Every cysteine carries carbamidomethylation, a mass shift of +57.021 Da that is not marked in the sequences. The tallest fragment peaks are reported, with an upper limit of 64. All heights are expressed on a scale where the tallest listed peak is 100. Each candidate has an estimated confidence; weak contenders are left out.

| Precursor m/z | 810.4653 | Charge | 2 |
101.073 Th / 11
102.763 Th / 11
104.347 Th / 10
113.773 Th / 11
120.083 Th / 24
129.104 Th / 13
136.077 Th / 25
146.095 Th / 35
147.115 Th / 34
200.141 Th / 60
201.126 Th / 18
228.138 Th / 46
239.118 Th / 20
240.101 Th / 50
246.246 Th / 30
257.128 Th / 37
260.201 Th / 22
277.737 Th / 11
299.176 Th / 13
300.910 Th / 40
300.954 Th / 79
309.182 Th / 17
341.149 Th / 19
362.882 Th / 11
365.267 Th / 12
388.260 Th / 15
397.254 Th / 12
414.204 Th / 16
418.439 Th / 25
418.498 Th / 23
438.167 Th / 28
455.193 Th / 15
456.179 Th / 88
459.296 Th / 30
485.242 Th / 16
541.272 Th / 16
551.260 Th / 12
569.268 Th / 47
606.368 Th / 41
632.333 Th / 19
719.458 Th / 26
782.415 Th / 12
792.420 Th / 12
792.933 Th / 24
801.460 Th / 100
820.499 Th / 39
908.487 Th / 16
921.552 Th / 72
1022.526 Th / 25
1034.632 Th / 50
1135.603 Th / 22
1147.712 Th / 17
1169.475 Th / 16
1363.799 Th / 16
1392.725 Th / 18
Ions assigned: 101.073 (a1), 120.083 (F immonium), 129.104 (y1-H2O), 147.115 (y1), 239.118 (b2-H2O), 240.101 (b2-NH3), 257.128 (b2), 260.201 (y2), 341.149 (b3-NH3), 388.260 (y3), 455.193 (b4-H2O), 456.179 (b4-NH3), 459.296 (y4), 569.268 (b5-NH3), 606.368 (y5), 719.458 (y6), 782.415 (b7-H2O), 801.460 (p-H2O 2+), 820.499 (y7), 921.552 (y8), 1034.632 (y9), 1147.712 (y10), 1363.799 (y12)
Possible identities:
#1 QQTDLLTTIFAQLK | 99%
Monoisotopic mass: 1618.8930 Da
Precursor error: +14.2 ppm
Bonds covered: 11 of 13
From protein: Nuclease SbcCD subunit D (sbcD, A0A2R7ZZT4)
Residues: 362-375
Order taken from the database: T3-D4

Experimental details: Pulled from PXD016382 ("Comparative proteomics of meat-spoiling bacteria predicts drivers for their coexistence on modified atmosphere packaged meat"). The protease here was trypsin. Acquisition details: instrument Q Exactive HF-X, fragmentation HCD.